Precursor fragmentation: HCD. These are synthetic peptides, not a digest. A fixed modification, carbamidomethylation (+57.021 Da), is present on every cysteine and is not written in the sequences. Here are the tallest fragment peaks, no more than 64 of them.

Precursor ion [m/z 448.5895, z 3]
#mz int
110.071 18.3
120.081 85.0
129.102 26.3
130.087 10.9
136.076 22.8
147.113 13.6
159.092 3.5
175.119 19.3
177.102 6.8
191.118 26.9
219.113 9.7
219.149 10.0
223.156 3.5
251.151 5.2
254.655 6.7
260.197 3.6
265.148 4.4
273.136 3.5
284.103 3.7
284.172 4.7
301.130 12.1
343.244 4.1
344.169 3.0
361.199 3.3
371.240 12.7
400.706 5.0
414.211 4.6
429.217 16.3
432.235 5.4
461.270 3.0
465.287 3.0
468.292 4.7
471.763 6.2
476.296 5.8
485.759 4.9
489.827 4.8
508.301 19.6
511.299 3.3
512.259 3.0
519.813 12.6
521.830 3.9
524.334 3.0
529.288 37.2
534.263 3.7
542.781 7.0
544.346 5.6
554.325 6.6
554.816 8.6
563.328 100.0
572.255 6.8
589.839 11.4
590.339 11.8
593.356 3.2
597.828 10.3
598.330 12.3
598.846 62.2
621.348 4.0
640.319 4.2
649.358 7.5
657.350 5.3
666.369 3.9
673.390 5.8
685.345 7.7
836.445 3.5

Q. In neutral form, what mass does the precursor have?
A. 1342.747 Da, i.e. (m/z − 1.00728) × 3.

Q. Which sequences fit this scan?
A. FASSGTLRVHIR
Posterior probability: 99%

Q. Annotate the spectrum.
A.
y1+	175.119
y4+	524.334
y8++	476.296
y9++	519.813
y10++	563.328
y11++	598.846
b2+	219.113
y9-NH3++	511.299
y10-H2O++	554.325
y10-NH3++	554.816
y11-H2O++	589.839
y11-NH3++	590.339
a2+	191.118
int HI-CO	223.156
int HI	251.151
int TLR	371.240
Imm-H	110.071
Imm-F	120.081

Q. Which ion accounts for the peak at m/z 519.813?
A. Ion y9++ is the peak at m/z 519.813: the last 9 residues (SGTLRVHIR), charge 2+.

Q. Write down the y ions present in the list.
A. y1, y4, y8, y9, y10 and y11.